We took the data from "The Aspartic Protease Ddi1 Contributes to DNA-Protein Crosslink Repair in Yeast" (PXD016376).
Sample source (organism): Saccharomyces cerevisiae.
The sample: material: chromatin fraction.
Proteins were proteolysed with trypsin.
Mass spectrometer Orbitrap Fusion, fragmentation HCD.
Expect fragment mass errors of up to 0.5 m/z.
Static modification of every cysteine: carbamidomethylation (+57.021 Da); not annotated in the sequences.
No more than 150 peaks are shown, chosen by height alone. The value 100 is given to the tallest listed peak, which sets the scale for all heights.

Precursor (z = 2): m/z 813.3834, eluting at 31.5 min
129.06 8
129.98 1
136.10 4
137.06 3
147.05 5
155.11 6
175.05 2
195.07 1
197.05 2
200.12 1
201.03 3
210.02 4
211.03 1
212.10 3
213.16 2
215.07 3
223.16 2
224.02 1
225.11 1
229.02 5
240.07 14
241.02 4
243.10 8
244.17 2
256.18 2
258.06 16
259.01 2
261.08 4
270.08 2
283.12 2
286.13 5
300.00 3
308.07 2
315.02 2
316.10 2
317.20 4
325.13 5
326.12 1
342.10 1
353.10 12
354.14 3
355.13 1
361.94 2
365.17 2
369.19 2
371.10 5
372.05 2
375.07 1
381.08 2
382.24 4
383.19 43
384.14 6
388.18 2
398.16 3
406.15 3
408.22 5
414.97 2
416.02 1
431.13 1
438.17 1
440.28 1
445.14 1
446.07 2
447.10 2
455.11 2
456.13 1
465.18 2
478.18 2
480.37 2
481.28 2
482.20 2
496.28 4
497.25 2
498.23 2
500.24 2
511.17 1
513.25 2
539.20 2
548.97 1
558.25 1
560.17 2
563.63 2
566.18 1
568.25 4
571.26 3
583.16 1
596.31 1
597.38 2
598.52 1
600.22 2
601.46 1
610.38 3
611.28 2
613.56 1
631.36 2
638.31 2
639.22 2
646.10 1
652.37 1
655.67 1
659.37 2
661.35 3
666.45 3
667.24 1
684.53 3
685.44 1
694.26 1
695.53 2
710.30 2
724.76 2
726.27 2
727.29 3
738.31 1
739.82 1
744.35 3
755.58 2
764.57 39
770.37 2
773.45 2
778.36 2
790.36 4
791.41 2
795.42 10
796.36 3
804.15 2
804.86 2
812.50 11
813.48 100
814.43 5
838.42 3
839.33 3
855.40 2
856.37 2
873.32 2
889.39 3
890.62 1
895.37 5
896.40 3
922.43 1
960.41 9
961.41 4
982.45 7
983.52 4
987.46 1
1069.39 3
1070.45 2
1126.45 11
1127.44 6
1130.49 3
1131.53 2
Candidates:
1) EQLEGSSGNNNIPMK[Label:13C(6)15N(2)] 90%
Formula: C59[13C]6H108N18[15N]2O26S | Theoretical neutral mass: 1624.7606 Da | Intensity explained: 27% | Cleavages seen: 11 of 14 | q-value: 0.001 | Protein match: Eukaryotic initiation factor 4F subunit p150 (TIF4631, P39935) | Organism: Saccharomyces cerevisiae | Order not fixed by the main ion series: E1-Q2, G5-S6
Assigned peaks: 383.19 = y3 | 258.06 = b2 | 240.07 = b2-18 | 353.10 = b3-18 | 1126.45 = y11 | 982.45 = y9 | 155.11 = y1 | 1127.44 = y11 13C | 384.14 = y3 13C | 286.13 = y2 | 371.10 = b3 | 895.37 = y8 | 496.28 = y4 | 983.52 = y9 13C | 610.38 = y5 | 896.40 = y8 13C | 838.42 = y7 | 1130.49 = b11 | 365.17 = y3-18 | 482.20 = b4-18 | 539.20 = b5-18 | 1131.53 = b11 13C | 611.28 = y5 13C | 500.24 = b4